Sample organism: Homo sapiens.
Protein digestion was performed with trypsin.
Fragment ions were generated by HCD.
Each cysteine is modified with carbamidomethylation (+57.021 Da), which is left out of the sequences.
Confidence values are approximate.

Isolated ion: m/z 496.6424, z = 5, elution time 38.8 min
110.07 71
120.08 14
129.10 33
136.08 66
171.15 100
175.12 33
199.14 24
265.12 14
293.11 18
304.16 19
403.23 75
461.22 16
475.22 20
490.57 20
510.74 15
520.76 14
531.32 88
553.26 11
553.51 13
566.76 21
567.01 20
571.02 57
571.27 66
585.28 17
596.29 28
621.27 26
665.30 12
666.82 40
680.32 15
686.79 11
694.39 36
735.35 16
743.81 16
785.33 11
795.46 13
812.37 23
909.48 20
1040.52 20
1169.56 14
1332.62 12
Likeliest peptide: VVAGNHDIGFHYEMNTYKVER
Confidence: 99%
Elemental formula: C110H163N31O33S; Theoretical neutral mass: 2478.1750 Da; Explained intensity: 67%; Cleavages seen: 13 of 20; Precursor neutral mass: 2478.176 Da; Order not shown by the fragments: A3-N5, H6-D7, I8-F10, N15-T16
What each peak is: y1 (175.12); y2 (304.16); y3 (403.23); y4 (531.32); y5 (694.39); y7 (909.48); y8 (1040.52); y8++ (520.76); y9 (1169.56); y9++ (585.28); y10 (1332.62); y10++ (666.82); y11++ (735.35); y11+++ (490.57); y14+++ (596.29); y16+++ (680.32); b2 (199.14); a2 (171.15); int. TY (265.12); int. YE (293.11); imm(H) (110.07); imm(F) (120.08); imm(Y) (136.08)